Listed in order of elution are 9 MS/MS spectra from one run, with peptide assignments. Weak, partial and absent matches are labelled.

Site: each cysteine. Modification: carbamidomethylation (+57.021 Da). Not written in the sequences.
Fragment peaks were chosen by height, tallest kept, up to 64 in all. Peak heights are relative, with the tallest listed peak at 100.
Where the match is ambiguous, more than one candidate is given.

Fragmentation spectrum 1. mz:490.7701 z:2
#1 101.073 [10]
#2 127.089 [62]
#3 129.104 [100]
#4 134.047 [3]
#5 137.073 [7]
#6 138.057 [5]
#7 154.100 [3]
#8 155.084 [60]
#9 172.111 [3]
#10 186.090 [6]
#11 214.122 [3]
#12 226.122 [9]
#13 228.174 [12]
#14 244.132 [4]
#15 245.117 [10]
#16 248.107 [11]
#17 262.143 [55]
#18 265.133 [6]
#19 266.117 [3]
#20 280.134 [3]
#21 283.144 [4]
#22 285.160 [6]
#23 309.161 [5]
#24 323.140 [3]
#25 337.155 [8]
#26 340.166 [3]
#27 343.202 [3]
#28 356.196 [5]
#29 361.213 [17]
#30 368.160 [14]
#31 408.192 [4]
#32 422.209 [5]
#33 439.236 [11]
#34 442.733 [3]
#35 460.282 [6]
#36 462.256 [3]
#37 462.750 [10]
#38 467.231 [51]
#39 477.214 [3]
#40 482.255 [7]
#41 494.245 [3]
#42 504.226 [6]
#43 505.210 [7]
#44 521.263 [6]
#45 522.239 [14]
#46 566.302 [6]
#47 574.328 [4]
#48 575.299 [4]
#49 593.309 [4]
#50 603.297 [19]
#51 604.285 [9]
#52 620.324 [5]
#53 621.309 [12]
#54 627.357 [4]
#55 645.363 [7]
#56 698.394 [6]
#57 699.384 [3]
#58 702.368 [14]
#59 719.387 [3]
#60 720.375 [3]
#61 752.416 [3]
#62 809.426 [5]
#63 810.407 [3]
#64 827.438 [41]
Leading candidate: unknown

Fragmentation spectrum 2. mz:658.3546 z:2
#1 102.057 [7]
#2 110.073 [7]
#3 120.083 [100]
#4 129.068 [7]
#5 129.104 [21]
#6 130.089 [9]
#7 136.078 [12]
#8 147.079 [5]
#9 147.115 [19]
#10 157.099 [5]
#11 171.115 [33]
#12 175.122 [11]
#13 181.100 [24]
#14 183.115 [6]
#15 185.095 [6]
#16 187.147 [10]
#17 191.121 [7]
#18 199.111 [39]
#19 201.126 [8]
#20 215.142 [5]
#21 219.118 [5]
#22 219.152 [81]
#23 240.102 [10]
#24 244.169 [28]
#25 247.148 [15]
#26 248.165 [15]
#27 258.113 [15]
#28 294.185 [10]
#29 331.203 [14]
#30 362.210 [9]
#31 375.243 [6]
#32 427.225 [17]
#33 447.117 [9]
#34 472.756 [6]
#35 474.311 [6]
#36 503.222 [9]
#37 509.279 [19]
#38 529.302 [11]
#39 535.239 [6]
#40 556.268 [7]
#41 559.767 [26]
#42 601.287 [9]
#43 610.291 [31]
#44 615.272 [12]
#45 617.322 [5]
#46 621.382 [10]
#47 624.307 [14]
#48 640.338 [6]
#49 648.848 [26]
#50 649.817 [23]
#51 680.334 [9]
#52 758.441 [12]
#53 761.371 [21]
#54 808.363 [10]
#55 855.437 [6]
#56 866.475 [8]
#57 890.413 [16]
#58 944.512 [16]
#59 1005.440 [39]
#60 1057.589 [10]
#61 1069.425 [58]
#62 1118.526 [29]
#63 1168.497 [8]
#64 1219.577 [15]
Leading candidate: EQLGEHFVVTR at M+1
How sure: very likely
Could also be: none in contention
What each peak is: 175.122 y1, 375.243 y3, 474.311 y4, 621.382 y5, 758.441 y6, 944.512 y8, 472.756 y8 2+, 1057.589 y9, 529.302 y9 2+, 258.113 b2, 240.102 b2-H2O, 102.057 a1, 648.848 p-H2O 2+, 110.073 imm H, 120.083 imm F

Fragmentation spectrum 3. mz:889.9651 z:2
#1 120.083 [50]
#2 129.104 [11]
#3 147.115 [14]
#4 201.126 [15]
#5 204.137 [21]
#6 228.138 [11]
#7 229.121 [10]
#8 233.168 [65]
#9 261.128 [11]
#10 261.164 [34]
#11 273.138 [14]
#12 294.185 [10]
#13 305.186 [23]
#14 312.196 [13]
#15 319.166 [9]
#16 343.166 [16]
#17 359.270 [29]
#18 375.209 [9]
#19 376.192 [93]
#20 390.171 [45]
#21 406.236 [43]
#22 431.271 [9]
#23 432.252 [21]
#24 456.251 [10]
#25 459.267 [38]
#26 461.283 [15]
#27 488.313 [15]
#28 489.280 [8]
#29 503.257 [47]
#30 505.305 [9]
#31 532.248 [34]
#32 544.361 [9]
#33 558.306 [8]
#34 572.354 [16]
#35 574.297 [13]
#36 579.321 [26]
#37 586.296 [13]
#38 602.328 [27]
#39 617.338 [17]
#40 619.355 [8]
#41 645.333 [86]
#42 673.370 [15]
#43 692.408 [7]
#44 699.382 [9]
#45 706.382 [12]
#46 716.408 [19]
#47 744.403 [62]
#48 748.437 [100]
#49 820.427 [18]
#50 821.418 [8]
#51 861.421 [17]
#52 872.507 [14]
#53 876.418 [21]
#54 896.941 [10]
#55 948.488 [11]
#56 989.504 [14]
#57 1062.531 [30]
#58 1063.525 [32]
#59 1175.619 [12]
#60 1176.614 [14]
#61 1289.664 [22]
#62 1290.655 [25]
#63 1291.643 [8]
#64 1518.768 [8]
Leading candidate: FIDINLN[Deamidated]QNSNVTTGK
How sure: likely
Could also be: FIDINLNQNSNVTTGK at M+1 - long shot; FIDIN[Deamidated]LNQNSNVTTGK - long shot
What each peak is for the leading candidate: 147.115 y1, 204.137 y2, 305.186 y3, 406.236 y4, 505.305 y5, 619.355 y6, 706.382 y7, 820.427 y8, 948.488 y9, 1063.525 y10, 1290.655 y12, 1518.768 y14, 261.164 b2, 376.192 b3, 489.280 b4, 716.408 b6, 129.104 y1-H2O, 602.328 y6-NH3, 586.296 b5-NH3, 699.382 b6-NH3, 233.168 a2, 461.283 a4, 343.166 DIN internal, 456.251 IDIN internal, 120.083 imm F

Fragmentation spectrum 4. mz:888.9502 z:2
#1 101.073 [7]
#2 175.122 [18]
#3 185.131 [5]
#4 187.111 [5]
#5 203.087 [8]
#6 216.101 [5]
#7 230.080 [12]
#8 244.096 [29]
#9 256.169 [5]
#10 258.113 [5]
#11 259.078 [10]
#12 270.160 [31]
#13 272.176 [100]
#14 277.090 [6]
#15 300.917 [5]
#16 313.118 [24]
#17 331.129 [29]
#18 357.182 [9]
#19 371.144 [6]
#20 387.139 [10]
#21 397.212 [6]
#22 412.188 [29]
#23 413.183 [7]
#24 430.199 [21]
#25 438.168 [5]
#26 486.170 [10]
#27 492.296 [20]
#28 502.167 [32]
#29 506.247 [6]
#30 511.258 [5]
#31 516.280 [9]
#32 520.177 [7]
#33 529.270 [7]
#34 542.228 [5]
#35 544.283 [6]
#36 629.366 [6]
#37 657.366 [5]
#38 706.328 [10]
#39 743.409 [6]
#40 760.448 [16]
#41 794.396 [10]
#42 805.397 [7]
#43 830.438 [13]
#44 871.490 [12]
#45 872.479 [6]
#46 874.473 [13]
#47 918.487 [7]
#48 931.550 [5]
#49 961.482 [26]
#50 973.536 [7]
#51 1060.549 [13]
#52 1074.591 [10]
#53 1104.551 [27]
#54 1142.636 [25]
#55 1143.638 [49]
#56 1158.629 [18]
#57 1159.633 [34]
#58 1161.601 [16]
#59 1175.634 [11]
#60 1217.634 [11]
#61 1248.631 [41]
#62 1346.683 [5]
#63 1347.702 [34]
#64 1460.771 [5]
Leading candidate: N[Deamidated]NTVVSTVMSNLGFHR
How sure: likely
Could also be: NN[Deamidated]TVVSTVMSNLGFHR - long shot
What each peak is for the leading candidate: 175.122 y1, 516.280 y4, 629.366 y5, 743.409 y6, 830.438 y7, 961.482 y8, 1060.549 y9, 1161.601 y10, 1248.631 y11, 1347.702 y12, 230.080 b2, 331.129 b3, 430.199 b4, 529.270 b5, 313.118 b3-H2O, 412.188 b4-H2O, 511.258 b5-H2O

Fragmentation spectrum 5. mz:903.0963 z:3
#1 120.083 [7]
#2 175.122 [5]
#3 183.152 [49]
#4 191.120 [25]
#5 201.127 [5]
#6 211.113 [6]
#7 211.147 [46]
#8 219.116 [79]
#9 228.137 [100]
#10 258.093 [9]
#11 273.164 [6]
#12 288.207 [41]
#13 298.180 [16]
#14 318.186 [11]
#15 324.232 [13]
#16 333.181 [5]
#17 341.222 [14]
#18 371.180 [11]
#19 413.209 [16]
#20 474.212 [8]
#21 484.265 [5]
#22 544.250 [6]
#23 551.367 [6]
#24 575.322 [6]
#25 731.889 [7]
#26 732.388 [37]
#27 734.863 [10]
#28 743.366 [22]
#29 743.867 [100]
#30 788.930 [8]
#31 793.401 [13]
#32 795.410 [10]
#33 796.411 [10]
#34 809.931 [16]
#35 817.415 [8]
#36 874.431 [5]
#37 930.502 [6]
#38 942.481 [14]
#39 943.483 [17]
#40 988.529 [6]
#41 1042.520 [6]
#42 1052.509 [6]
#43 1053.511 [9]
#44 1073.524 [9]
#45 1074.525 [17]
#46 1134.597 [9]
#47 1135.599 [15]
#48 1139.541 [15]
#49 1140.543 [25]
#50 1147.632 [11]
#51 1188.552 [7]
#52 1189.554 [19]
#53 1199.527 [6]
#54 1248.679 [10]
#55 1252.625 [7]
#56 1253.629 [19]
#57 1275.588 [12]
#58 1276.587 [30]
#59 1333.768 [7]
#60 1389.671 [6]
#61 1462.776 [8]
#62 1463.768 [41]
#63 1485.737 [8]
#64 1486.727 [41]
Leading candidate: no reliable match

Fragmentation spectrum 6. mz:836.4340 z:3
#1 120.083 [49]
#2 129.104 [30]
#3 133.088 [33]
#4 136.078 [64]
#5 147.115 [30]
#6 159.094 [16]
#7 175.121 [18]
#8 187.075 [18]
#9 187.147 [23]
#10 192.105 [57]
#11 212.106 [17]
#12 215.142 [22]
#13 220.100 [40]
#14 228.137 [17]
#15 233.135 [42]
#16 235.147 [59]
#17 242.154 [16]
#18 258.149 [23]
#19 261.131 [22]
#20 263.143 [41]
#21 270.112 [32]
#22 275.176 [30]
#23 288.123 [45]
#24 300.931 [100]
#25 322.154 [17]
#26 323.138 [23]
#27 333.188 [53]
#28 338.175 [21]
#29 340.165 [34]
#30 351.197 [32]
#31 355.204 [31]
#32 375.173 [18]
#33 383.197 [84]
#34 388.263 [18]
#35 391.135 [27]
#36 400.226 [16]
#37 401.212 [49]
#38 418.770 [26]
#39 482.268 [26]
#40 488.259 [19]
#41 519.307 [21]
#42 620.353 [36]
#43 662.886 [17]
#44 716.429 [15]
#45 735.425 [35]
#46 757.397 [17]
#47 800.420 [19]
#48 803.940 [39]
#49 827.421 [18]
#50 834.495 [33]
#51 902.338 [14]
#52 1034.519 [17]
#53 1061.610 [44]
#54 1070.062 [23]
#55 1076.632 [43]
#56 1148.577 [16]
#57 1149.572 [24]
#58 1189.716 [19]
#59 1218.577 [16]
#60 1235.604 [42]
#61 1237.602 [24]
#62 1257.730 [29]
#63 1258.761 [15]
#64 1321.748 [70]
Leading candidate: ADTIITNALEN[Deamidated]ISNGDELTMIQK at M+2
How sure: toss-up
Could also be: ADTIITNALENISNGDELTMIQK at M+3 - long shot; ADTIITN[Deamidated]ALENISNGDELTMIQK at M+2 - long shot
What each peak is for the leading candidate: 147.115 y1, 275.176 y2, 388.263 y3, 519.307 y4, 620.353 y5, 1034.519 y9, 1148.577 y10, 1235.604 y11, 187.075 b2, 288.123 b3, 401.212 b4, 800.420 b8, 129.104 y1-H2O, 258.149 y2-NH3, 1218.577 y11-NH3, 270.112 b3-H2O, 383.197 b4-H2O, 400.226 ITNA internal, 1149.572 y10 isotope

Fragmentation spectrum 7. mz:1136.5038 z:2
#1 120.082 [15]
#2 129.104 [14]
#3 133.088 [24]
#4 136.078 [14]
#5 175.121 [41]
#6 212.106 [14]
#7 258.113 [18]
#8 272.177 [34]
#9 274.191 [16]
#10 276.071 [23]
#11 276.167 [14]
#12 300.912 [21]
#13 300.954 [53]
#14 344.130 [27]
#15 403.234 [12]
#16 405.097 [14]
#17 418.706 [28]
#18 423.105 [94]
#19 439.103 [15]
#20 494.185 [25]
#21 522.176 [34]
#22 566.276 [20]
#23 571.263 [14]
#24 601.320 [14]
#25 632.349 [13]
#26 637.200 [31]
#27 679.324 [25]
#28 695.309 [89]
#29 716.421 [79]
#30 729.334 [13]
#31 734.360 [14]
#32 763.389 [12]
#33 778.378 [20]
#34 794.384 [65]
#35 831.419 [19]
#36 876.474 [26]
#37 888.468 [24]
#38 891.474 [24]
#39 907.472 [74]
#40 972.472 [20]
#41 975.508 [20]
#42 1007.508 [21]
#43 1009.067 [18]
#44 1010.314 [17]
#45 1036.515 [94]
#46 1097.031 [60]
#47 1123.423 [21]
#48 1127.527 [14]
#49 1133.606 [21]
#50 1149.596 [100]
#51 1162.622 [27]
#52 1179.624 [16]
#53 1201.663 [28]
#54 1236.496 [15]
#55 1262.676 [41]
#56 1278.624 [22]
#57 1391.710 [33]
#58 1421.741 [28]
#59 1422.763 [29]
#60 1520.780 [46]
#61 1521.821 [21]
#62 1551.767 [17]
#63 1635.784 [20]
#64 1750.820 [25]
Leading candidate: CDM[Oxidation]VDDEELLELVEM[Dioxidation]EVR
How sure: very likely
Could also be: none in contention
What each peak is: 175.121 y1, 274.191 y2, 403.234 y3, 566.276 y4, 695.309 y5, 794.384 y6, 907.472 y7, 1036.515 y8, 1149.596 y9, 1262.676 y10, 1391.710 y11, 1520.780 y12, 1635.784 y13, 1750.820 y14, 276.071 b2, 423.105 b3, 522.176 b4, 637.200 b5, 1010.314 b8, 1123.423 b9, 1236.496 b10, 405.097 b3-H2O

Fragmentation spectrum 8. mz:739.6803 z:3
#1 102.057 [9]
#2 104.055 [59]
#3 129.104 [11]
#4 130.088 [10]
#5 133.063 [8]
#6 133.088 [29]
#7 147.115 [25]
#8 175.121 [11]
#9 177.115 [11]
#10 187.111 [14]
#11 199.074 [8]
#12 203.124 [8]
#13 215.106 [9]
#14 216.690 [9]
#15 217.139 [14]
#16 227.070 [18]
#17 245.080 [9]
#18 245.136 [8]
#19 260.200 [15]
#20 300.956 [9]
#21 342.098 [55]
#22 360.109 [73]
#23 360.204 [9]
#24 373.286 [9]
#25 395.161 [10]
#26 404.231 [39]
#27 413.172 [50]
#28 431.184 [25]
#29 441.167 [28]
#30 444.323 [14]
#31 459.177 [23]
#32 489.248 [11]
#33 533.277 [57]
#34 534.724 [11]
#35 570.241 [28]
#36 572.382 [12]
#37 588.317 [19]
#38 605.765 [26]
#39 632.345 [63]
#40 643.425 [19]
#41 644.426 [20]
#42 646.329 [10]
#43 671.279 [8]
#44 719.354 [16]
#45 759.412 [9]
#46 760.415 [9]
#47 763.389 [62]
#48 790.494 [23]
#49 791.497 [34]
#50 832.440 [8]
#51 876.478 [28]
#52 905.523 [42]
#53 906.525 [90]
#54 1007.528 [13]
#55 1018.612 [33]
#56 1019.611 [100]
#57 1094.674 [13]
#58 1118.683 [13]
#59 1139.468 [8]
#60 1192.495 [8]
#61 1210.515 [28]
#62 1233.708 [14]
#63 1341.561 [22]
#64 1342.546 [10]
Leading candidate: MPDLNASSVEAAMLMVEGTAR + an aluminium ion in place of three protons (+23.958 Da) (site open)
How sure: toss-up
Could also be: none in contention
What each peak is: 175.121 y1, 404.231 y4, 533.277 y5, 632.345 y6, 763.389 y7, 876.478 y8, 1139.468 b11, 1210.515 b12, 1341.561 b13, 1192.495 b12-H2O, 102.057 imm E, 104.055 imm M

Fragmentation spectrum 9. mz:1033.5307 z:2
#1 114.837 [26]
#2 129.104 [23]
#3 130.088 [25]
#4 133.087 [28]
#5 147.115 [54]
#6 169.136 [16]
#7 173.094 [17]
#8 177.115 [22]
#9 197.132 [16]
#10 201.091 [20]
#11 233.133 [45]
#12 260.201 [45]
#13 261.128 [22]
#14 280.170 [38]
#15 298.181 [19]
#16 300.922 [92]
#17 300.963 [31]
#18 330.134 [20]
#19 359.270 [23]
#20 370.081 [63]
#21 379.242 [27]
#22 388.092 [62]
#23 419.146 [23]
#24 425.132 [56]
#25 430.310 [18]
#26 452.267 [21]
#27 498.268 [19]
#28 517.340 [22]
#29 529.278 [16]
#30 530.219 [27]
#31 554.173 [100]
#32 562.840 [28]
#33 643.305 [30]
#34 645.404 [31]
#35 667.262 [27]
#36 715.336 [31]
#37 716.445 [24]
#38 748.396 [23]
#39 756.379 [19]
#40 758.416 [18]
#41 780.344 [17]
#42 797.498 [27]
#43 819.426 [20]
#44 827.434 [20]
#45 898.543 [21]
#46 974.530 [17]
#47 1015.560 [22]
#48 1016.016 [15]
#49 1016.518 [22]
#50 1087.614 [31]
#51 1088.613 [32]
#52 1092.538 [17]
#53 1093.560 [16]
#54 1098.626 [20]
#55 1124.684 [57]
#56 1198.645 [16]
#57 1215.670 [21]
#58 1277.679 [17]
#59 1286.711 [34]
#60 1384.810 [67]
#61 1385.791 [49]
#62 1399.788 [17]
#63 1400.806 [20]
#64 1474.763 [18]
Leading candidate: AEAEEILAQLEEAGASAVIK with an aluminium ion in place of three protons (+23.958 Da) (unlocalised)
How sure: very likely
Could also be: none in contention
What each peak is: 147.115 y1, 260.201 y2, 359.270 y3, 430.310 y4, 517.340 y5, 645.404 y7, 716.445 y8, 974.530 y10, 1087.614 y11, 1215.670 y12, 1286.711 y13, 1399.788 y14, 201.091 b2, 425.132 b4, 554.173 b5, 667.262 b6, 780.344 b7, 1092.538 b10, 129.104 y1-H2O, 130.088 y1-NH3, 1198.645 y12-NH3, 173.094 a2, 330.134 EEA internal, 1088.613 y11 isotope

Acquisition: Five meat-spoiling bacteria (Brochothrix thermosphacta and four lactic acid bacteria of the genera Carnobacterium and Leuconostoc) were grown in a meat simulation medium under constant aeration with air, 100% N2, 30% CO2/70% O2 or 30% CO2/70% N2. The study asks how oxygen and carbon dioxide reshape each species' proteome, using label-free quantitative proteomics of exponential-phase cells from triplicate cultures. The sample: material: bacterial cells; medium: meat simulation medium; time: exponential growth phase. Digested with trypsin. For these measurements the instrument was Q Exactive HF-X and fragmentation was done by HCD.